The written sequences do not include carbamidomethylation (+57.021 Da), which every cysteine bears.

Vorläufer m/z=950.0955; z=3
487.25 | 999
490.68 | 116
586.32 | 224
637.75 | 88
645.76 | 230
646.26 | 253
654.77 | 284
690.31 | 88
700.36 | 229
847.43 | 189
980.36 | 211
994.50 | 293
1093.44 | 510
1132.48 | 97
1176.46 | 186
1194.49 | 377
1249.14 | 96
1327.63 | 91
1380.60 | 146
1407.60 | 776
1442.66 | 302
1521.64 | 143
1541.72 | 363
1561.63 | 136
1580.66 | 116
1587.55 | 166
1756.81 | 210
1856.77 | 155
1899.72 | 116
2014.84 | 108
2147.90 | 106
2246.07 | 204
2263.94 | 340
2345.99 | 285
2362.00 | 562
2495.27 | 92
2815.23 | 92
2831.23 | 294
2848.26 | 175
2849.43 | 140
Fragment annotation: 487.25 -> y4; 1407.60 -> b11; 2362.00 -> b19; 1093.44 -> b8; 1194.49 -> b9; 994.50 -> y8; 654.77 -> b10^2; 646.26 -> b10-H2O^2 M+1; 645.76 -> b10-H2O^2; 700.36 -> y6; 586.32 -> y5; 980.36 -> b7; 847.43 -> y7; 1176.46 -> b9-H2O; 2848.26 -> precursor; 1521.64 -> b12; 1561.63 -> b13-NH3; 490.68 -> b7^2; 1327.63 -> y11
Sequence: CTDKCEWITNVNGFEFFNVPDQK
Certainty: 99%
Modifications: only the fixed ones
Explained intensity: 62%
Cleavages seen: 11 of 22
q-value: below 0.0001

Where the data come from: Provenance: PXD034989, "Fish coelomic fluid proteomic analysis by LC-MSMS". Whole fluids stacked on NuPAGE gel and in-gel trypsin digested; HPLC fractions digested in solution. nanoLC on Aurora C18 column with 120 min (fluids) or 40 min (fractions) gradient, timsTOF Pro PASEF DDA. The digestion used trypsin. Measurements were performed with timsTOF Pro as the instrument.